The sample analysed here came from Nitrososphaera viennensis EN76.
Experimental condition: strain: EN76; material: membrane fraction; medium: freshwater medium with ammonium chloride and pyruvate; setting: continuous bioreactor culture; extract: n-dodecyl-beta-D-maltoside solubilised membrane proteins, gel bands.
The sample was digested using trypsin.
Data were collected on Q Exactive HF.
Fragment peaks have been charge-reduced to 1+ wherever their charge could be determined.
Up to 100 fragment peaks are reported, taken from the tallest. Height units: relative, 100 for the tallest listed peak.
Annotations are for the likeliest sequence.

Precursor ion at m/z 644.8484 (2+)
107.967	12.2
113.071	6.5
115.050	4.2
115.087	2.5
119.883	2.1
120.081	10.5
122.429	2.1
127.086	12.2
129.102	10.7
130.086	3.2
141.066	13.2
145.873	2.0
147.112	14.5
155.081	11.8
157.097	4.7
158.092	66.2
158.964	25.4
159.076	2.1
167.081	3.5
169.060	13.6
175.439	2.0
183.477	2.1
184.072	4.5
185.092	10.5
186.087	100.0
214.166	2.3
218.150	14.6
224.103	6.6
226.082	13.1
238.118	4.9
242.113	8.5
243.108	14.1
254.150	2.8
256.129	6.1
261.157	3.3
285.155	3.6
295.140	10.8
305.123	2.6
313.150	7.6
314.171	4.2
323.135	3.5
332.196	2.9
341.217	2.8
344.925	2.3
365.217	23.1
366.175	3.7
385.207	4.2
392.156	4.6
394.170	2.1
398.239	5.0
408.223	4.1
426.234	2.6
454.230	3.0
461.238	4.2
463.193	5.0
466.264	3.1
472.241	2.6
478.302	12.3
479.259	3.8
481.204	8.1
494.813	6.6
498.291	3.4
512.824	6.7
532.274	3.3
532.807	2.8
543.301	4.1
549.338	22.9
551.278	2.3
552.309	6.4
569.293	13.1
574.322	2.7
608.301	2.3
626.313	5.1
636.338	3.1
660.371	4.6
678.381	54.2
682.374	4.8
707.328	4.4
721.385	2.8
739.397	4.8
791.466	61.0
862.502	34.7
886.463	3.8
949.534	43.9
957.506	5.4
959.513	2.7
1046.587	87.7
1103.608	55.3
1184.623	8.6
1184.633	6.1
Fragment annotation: {"y1": 147.11, "y2": 218.15, "y3": 365.22, "y4": 478.30, "y5": 549.34, "y6": 678.38, "y7": 791.47, "y8": 862.50, "y9": 949.53, "y10": 1046.59, "y11": 1103.61, "y11++": 552.31, "b2": 186.09, "b3": 243.11, "y1-H2O": 129.10, "y1-NH3": 130.09, "y6-H2O": 660.37, "y9-H2O++": 466.26, "y11-H2O++": 543.30, "b2-NH3": 169.06, "b3-NH3": 226.08, "b4-NH3": 323.14, "b6-NH3": 481.20, "a2": 158.09, "precursor-NH3++": 636.34, "internal-GP-CO": 127.09, "internal-SA-H2O": 141.07, "internal-GP": 155.08, "internal-PS-CO": 157.10, "internal-SA": 159.08, "internal-PS-H2O": 167.08, "internal-PS": 185.09, "internal-GPS-H2O": 224.10, "internal-PSA-H2O": 238.12, "internal-GPS": 242.11, "internal-PSA": 256.13, "internal-LF": 261.16, "internal-AGPS": 313.15, "internal-AIE": 314.17, "internal-ALF": 332.20, "internal-AIEA": 385.21, "internal-EALF": 461.24, "internal-PSAIEA": 569.29, "F immonium": 120.08}
Peptide call: NAGPSAIEALFAK
Probability correct: 0.99
Precursor mass error: -0.0 ppm
Explained intensity: 80%
Bonds covered: 11 of 12
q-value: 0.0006
Organism: Nitrososphaera viennensis